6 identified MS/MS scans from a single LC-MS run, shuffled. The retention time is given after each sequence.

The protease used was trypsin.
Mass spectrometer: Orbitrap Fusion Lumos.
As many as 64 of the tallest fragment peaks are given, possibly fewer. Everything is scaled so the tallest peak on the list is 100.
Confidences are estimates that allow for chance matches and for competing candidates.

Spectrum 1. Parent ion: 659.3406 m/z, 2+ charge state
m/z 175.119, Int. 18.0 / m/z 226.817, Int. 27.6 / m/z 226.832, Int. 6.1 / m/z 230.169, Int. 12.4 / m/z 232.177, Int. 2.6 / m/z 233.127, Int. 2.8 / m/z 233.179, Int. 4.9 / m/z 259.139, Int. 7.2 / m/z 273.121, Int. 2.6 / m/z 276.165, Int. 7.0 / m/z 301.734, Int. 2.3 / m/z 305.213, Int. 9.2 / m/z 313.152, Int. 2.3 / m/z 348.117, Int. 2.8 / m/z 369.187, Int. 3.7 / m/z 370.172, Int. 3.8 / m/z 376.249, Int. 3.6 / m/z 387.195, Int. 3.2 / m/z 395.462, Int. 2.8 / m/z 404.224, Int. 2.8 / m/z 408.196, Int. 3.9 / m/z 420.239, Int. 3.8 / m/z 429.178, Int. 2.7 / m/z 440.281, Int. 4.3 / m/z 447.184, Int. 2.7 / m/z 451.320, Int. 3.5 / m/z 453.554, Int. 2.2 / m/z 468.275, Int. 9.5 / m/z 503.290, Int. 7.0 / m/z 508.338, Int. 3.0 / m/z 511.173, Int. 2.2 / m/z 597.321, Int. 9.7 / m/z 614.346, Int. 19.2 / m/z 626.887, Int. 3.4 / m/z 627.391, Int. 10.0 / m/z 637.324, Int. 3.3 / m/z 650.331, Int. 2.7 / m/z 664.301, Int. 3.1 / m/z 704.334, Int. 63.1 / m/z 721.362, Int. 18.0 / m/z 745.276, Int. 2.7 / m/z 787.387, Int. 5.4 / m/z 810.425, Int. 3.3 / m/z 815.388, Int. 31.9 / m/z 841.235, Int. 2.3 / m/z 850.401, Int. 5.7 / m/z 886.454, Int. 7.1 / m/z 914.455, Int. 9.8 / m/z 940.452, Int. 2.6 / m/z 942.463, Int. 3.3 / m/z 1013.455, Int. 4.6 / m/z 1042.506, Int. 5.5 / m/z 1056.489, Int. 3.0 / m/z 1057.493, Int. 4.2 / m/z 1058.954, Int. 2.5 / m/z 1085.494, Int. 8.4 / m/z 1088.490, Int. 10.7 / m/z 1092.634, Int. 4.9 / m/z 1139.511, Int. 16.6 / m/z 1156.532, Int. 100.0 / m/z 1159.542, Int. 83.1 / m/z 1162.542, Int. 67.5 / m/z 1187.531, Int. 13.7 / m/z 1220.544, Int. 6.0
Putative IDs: {"(+304.21)-YEW(+31.99)VQTR": 0.90}
Fragment assignments: 704.334 is y5-NH3, 815.388 is b3, 721.362 is y5, 175.119 is y1, 914.455 is b4, 597.321 is b2, 468.275 is b1, 305.213 is cleaved tag, 259.139 is y2-NH3, 503.290 is y4, 276.165 is y2, 850.401 is y6, 1042.506 is b5, 787.387 is a3, 440.281 is a1, 387.195 is y3-NH3, 404.224 is y3, 447.184 is internal EW(+31.99)V, 650.331 is prec-H2O^2+, 429.178 is internal EW(+31.99)V-H2O
tR = 50.2 min

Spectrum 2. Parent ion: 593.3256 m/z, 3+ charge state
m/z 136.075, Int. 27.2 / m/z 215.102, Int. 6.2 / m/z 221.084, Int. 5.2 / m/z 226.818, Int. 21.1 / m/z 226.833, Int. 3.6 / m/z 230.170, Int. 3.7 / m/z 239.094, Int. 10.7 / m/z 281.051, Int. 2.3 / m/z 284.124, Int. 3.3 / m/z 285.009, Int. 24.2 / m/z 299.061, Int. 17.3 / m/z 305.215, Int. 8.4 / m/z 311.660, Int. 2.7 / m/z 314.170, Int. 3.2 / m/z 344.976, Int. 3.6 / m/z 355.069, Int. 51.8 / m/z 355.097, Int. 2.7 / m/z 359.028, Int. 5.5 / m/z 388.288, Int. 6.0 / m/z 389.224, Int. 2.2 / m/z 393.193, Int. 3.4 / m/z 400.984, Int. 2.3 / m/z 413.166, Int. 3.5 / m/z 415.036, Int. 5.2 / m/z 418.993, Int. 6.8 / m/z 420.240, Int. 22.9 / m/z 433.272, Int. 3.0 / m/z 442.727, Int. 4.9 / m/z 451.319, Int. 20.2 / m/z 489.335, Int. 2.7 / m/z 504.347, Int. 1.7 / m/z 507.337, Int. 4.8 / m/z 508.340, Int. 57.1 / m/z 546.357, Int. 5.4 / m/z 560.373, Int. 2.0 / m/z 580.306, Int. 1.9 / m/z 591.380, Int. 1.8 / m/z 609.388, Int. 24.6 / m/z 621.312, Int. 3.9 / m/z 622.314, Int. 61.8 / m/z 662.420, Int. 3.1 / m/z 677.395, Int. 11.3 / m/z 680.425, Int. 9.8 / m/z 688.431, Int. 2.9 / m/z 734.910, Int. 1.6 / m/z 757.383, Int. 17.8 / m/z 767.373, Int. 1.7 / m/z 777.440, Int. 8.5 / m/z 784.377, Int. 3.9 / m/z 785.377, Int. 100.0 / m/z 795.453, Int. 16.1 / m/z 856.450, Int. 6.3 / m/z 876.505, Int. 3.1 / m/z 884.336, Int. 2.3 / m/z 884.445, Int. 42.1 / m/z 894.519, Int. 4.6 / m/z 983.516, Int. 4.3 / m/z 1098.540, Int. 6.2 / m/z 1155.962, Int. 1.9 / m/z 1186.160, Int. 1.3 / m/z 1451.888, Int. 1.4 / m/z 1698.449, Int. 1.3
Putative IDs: {"(+304.21)-DW(+15.99)YVVDATGK(+304.21)": 0.90}
Fragment assignments: 785.377 is b3, 622.314 is b2, 508.340 is y2, 884.445 is b4, 136.075 is imm(Y), 609.388 is y3, 420.240 is b1, 451.319 is y1, 757.383 is a3, 795.453 is y5, 680.425 is y4, 777.440 is y5-H2O, 305.215 is cleaved tag, 856.450 is a4, 215.102 is internal VD, 1098.540 is b6, 894.519 is y6, 983.516 is b5, 314.170 is internal VVD, 662.420 is y4-H2O, 876.505 is y6-H2O, 389.224 is y5-H2O^2+, 591.380 is y3-H2O, 767.373 is b3-H2O
tR = 67.6 min

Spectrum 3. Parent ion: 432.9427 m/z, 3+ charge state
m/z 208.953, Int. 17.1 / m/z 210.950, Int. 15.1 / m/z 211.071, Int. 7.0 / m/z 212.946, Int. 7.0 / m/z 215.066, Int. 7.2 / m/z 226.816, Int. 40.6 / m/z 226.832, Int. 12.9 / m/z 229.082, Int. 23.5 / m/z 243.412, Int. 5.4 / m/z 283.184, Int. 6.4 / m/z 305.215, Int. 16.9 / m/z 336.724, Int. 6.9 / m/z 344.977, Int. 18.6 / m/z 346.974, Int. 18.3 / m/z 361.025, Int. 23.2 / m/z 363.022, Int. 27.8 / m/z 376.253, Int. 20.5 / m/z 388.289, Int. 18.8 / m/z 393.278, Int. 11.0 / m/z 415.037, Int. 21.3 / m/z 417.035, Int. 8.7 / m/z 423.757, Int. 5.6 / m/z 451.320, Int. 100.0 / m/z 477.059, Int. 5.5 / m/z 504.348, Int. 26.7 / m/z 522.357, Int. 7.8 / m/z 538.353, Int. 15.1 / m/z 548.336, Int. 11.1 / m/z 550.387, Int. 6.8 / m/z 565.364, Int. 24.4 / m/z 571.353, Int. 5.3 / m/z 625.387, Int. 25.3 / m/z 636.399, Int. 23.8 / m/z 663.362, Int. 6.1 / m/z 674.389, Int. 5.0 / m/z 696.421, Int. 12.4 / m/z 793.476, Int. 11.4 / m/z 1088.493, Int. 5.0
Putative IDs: {"AK(+304.21)PASSK(+304.21)": 0.99}
Fragment assignments: 451.320 is y1, 504.348 is b2, 625.387 is y3, 305.215 is cleaved tag, 538.353 is y2, 696.421 is y4, 793.476 is y5, 336.724 is b4^2+, 423.757 is b6^2+
tR = 25.8 min

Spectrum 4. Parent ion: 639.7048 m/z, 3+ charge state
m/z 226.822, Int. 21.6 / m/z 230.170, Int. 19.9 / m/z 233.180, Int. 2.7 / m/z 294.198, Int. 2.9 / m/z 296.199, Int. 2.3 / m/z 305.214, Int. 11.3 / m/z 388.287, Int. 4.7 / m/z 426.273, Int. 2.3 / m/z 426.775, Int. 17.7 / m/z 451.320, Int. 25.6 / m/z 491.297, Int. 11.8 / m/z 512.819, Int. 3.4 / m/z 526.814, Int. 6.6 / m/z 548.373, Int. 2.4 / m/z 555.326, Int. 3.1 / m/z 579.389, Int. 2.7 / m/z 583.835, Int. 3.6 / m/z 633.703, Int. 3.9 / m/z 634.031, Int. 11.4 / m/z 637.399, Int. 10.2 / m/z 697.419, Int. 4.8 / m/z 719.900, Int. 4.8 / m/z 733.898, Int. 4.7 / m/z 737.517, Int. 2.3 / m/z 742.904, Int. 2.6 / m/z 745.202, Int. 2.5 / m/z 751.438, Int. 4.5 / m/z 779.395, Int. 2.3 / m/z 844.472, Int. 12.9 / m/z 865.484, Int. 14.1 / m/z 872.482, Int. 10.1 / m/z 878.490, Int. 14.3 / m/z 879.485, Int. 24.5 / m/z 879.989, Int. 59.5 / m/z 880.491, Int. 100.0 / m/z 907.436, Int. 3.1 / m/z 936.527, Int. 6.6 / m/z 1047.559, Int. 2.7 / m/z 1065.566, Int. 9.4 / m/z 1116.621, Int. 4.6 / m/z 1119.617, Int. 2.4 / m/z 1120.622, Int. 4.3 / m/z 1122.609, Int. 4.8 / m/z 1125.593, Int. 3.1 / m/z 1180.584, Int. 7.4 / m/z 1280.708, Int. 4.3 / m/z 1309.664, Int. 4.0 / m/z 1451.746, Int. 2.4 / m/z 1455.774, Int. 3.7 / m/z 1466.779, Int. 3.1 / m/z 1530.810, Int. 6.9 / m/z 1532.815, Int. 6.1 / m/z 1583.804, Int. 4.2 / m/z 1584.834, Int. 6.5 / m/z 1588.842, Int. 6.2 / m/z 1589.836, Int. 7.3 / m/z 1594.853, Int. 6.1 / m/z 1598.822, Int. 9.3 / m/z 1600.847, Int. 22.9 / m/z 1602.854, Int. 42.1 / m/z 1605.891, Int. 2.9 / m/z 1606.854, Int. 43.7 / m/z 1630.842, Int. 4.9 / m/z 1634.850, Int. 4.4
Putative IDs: {"(+304.21)-K(+304.21)DEAGGNWK(+304.21)": 0.99}
Fragment assignments: 451.320 is y1, 426.775 is b2^2+, 865.484 is y5, 491.297 is b3^2+, 634.031 is prec-NH3^3+, 305.214 is cleaved tag, 637.399 is y2, 1065.566 is y7, 1180.584 is y8, 526.814 is b4^2+, 936.527 is y6, 733.898 is b8^2+, 751.438 is y3, 1280.708 is b7, 633.703 is prec-H2O^3+, 583.835 is b6^2+, 555.326 is b5^2+, 1466.779 is b8, 1047.559 is y7-H2O, 737.517 is b1
tR = 48.5 min

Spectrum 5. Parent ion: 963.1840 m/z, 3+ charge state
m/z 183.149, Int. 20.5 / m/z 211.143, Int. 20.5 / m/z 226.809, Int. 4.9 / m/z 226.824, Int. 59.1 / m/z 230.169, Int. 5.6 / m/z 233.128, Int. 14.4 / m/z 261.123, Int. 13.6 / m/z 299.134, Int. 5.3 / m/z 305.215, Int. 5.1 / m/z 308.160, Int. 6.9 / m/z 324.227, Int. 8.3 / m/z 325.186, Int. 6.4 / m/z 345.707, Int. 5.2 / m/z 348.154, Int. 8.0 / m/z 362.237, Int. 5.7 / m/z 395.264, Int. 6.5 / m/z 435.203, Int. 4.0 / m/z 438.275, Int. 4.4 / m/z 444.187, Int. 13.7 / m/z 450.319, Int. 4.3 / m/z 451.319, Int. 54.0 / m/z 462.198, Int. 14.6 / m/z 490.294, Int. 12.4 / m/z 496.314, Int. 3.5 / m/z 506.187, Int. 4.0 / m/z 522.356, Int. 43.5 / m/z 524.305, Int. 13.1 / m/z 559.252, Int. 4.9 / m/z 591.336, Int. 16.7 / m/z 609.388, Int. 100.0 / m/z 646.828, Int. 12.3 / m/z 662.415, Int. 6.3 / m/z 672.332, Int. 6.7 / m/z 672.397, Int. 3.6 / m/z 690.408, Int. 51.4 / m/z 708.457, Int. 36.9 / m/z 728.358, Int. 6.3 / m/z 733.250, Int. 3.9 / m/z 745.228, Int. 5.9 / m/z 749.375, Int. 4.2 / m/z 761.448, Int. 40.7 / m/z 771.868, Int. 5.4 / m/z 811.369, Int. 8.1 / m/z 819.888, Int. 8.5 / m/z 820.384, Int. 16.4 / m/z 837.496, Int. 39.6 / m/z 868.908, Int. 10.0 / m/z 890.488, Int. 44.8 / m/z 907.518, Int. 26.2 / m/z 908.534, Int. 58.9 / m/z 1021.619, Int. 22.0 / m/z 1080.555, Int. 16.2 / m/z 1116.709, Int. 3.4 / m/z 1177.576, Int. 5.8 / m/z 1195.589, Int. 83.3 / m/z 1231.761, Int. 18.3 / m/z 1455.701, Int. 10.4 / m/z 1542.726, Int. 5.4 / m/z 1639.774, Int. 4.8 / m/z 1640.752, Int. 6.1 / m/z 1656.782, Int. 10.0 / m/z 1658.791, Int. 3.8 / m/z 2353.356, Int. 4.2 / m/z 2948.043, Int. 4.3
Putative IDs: {"(+304.21)-GQTVAEW(+3.99)DPYSNPIIAEVSAK(+304.21)": 0.90}
Fragment assignments: 609.388 is y3, 1195.589 is b8, 908.534 is y6, 451.319 is y1, 690.408 is b4, 890.488 is b6, 522.356 is y2, 761.448 is b5, 837.496 is y5, 708.457 is y4, 1021.619 is y7, 183.149 is internal PI-CO, 211.143 is internal PI, 1231.761 is y9, 591.336 is b3, 1080.555 is b7, 462.198 is internal PYSN, 233.128 is internal PY-CO, 261.123 is internal PY, 524.305 is internal PIIAE, 490.294 is b2, 1455.701 is b10, 1656.782 is b12, 324.227 is internal PII, 348.154 is internal PYS, 672.332 is internal PYSNPI, 395.264 is internal PIIA, 325.186 is internal NPI, 662.415 is a4, 1177.576 is b8-H2O, 362.237 is b1, 1542.726 is b11, 299.134 is internal SNP, 305.215 is cleaved tag, 559.252 is internal PYSNP, 506.187 is internal AEW(+3.99)D, 672.397 is b4-H2O
tR = 86.8 min

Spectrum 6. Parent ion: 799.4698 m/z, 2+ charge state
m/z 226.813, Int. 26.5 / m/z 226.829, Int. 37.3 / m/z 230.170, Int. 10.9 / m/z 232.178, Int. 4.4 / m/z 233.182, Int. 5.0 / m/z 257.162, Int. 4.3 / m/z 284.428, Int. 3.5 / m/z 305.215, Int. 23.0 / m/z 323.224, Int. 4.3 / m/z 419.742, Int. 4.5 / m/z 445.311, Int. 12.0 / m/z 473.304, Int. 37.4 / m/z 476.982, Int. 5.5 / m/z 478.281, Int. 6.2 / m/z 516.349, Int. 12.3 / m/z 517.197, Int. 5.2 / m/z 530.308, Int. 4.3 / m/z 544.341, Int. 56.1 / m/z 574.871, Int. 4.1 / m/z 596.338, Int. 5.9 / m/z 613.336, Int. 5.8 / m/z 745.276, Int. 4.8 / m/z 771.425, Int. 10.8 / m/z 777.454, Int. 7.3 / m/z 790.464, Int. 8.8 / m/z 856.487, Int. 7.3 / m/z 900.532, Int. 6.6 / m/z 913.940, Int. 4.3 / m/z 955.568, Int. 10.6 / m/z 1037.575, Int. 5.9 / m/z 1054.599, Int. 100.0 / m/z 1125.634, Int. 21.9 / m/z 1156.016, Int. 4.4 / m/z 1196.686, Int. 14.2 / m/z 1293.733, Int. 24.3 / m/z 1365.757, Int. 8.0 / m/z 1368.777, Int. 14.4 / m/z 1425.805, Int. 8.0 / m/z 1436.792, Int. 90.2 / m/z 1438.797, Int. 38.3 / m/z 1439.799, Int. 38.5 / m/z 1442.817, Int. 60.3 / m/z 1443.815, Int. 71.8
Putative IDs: {"(+304.21)-PAAPGTGVIAGGAVR": 0.99}
Fragment assignments: 1054.599 is y12, 544.341 is b3, 473.304 is b2, 305.215 is cleaved tag, 1125.634 is y13, 1196.686 is b11, 516.349 is a3, 445.311 is a2, 955.568 is b8, 790.464 is prec-H2O^2+, 856.487 is b7, 900.532 is y10, 1037.575 is y12-NH3, 530.308 is y6, 257.162 is y2-NH3
tR = 53.8 min